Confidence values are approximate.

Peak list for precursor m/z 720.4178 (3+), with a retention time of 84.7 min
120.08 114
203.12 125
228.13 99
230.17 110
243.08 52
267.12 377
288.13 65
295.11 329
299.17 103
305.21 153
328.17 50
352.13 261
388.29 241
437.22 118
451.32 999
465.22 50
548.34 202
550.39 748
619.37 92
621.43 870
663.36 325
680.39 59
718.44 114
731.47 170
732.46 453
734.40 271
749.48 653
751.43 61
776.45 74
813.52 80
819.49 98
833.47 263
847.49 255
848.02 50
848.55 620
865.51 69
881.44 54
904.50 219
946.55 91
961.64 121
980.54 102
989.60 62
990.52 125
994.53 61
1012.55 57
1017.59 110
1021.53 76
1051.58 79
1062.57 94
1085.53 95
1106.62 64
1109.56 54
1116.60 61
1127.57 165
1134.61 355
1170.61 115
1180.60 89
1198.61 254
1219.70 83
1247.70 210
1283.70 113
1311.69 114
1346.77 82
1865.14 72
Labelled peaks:
- 120.08: Imm-F
- 228.13: int. VQ
- 267.12: a2
- 288.13: b3-CH4SO
- 295.11: b2
- 299.17: int. VQA
- 305.21: cleaved tag
- 352.13: b3
- 437.22: a4
- 451.32: y1
- 465.22: b4
- 548.34: int. DK[+304.2071]
- 550.39: y2
- 619.37: int. K[+304.2071]DA
- 621.43: y3
- 663.36: int. DK[+304.2071]D
- 718.44: int. GIDK[+304.2071]
- 731.47: y4-H2O
- 732.46: y4-NH3
- 734.40: int. DK[+304.2071]DA
- 749.48: y4
- 776.45: int. IDK[+304.2071]D
- 848.02: y10++
- 848.55: y5
- 961.64: y6
- 994.53: b6-H2O
- 1012.55: b6
- 1109.56: b7-H2O
- 1127.57: b7
- 1134.61: b8-CH4SO
- 1170.61: a8
- 1180.60: b8-H2O
- 1198.61: b8
- 1247.70: b9-CH4SO
- 1283.70: a9
- 1311.69: b9
- 1346.77: b10-CH4SO
- 1865.14: y12
Interpretation: M[+15.9949]FGIDK[+304.2071]DAIVQAVK[+304.2071]
Match confidence: secure, 99%
Elemental formula: C85[13C]14H165N19[15N]4O27S
Mass error: -0.1 ppm
Matched intensity: 77%
Backbone bonds with an ion: 11 of 13
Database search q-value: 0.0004
Organism: Rattus norvegicus
Observed mass: 2158.232 Da
Order taken from the database: M1-F2, D5-K6

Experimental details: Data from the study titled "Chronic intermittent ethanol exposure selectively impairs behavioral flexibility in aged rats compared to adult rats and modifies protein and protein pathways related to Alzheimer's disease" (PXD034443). Biological source: Rattus norvegicus. Recorded for this sample: material: hippocampus; time: young adult (8 weeks old at start); tmt mix: ethanol gavage and water gavage rats; fraction: 6. Cleaved with trypsin. The measurements were made on Q Exactive HF.